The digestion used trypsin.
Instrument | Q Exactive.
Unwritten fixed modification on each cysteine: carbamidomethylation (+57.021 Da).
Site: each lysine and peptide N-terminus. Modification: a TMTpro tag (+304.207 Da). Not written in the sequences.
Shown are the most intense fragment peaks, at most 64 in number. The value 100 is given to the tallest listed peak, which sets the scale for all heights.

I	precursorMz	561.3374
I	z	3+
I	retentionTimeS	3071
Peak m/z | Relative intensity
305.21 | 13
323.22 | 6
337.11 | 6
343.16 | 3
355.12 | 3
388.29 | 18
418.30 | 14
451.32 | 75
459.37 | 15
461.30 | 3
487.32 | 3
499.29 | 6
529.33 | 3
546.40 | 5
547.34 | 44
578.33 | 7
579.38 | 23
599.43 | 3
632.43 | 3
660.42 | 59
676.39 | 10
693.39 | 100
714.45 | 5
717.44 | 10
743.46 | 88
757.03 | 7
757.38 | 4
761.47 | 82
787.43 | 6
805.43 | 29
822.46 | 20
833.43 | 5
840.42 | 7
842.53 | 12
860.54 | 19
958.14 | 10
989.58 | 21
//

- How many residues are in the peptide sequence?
  The peptide has 9 residues.

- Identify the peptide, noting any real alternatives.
  ELLTVENQK
Probability: 99%
Next best: none

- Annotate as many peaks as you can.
  305.21: whole tag; 343.16: int VEN; 451.32: y1; 529.33: b2-H2O; 547.34: b2; 579.38: y2; 632.43: a3; 660.42: b3; 676.39: y3-NH3; 743.46: b4-H2O; 761.47: b4; 805.43: y4-NH3; 822.46: y4; 842.53: b5-H2O; 860.54: b5; 989.58: b6